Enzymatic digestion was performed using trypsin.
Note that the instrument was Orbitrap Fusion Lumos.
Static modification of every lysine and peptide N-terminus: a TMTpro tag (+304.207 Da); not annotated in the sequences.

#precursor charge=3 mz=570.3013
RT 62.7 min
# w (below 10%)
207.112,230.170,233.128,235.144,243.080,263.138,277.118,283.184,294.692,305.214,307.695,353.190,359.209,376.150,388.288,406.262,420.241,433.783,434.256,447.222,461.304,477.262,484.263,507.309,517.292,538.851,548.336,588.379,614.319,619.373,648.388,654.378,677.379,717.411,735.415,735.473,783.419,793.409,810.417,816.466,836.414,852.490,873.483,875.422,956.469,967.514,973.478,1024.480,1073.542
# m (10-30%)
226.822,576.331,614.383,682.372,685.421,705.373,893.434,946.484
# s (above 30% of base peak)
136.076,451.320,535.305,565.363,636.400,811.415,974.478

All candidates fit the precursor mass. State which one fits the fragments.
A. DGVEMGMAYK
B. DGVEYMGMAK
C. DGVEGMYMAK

DGVEMGMAYK (A).

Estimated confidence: 99%
Fragment assignments: Y immonium (136.076); cleaved tag (305.214); y2²⁺ (307.695); b1 (420.241); y1 (451.320); b2 (477.262); a3 (548.336); b3 (576.331); y2 (614.383); a4 (677.379); y3 (685.421); b4 (705.373); y4 (816.466); b5 (836.414); y5 (873.483); b6-H2O (875.422); b6 (893.434); b7 (1024.480)
Probable co-eluting peptide: TEFEYVANK (3+, m/z 570.32): b2 (535.305); y2 (565.363); y3 (636.400); b3 (682.372); y4 (735.473); b4 (811.415); b5 (974.478); b6 (1073.542)